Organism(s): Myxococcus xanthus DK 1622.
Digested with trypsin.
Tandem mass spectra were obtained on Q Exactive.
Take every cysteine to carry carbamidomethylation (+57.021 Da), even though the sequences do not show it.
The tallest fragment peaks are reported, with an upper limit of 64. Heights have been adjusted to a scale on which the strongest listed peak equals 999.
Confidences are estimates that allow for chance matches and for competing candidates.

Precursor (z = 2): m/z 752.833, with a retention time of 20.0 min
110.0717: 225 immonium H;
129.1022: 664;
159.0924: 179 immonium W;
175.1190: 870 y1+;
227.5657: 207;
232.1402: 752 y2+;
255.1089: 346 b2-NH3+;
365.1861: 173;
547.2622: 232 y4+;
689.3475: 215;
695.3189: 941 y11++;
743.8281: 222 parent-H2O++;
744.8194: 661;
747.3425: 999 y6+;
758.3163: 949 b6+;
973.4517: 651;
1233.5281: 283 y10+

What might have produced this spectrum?
#1 DRHYADAEWEGR, confident

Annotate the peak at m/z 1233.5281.
For m/z 1233.5281, the assignment is y10+: the last 10 residues (HYADAEWEGR), charge 1+.